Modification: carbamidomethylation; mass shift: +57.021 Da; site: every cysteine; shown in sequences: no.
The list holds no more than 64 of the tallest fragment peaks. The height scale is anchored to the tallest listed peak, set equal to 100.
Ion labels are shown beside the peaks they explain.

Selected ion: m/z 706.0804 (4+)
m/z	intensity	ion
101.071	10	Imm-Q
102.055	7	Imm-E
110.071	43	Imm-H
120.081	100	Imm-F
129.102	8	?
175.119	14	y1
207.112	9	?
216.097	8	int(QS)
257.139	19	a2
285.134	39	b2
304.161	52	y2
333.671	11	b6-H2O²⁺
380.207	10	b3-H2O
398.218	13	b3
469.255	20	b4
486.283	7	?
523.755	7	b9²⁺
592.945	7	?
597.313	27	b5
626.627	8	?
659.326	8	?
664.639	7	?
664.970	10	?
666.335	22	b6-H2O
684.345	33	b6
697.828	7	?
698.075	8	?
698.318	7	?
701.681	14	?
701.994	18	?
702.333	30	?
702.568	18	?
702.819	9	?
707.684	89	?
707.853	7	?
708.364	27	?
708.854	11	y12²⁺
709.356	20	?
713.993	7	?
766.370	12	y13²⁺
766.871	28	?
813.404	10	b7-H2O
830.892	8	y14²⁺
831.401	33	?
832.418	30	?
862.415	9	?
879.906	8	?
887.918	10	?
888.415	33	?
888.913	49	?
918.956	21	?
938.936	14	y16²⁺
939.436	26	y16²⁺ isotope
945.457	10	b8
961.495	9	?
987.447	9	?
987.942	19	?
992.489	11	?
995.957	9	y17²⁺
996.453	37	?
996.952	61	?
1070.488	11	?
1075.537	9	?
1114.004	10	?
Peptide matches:
  HFLAQSFNTN[+0.9840]EDTAEKLRSPDDER | probable
Modifications: deamidation on N10 | Theoretical neutral mass: 2820.2951 Da | Bond coverage: 13 of 23 | Observed mass: 2820.292 Da | Stretches of unproven order: H1-F2, T13-D22

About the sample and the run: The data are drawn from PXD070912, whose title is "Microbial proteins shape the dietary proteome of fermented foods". Conditions of this sample: material: tempeh; extract: SDS lysate, S-Trap tryptic peptides. Protease for the digest: trypsin. Note that the data were acquired on Orbitrap Exploris 480 with HCD fragmentation.